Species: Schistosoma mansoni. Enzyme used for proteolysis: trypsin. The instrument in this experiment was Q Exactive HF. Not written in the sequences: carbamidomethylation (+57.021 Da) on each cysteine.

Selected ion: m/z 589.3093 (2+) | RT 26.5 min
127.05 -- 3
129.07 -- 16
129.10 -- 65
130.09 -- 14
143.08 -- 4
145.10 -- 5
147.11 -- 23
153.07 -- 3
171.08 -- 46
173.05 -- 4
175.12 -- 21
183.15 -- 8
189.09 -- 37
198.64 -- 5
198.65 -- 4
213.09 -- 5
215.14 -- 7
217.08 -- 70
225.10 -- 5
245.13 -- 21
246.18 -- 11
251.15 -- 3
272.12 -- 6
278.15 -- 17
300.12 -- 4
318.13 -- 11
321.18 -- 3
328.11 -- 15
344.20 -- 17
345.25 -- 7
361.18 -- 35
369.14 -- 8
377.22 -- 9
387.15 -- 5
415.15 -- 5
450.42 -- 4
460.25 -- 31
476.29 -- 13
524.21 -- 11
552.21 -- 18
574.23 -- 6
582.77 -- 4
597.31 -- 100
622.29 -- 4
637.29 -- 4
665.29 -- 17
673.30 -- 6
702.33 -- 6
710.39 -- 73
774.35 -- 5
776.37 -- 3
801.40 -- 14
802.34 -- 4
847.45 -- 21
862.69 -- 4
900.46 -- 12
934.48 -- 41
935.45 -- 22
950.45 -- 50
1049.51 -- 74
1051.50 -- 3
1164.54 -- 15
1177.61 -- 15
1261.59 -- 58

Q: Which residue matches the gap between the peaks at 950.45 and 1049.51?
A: The step is 99.06; valine (V) has residue mass 99.07 and matches it.

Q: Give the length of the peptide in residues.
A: Residue count: 10.

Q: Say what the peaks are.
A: 147.11 is y1 +K, 278.15 is y2 +M, 377.22 is y3 +V, 476.29 is y4 +V, 950.45 is y8, 1049.51 is y9 +V, 702.33 is b6, 801.40 is b7 +V, 900.46 is b8 +V, 129.10 is y1-H2O, 130.09 is y1-NH3, 1177.61 is precursor

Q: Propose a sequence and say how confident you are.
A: KVEETDVVMK
Probability correct: 99%
Likely also present: TDTSTPDDSHLHVGER (3+), giving 175.12 is y1, 217.08 is b2, 318.13 is b3, 361.18 is y3, 460.25 is y4, 597.31 is y5, 710.39 is y6, 847.45 is y7, 934.48 is y8, 1164.54 is y10, 1261.59 is y11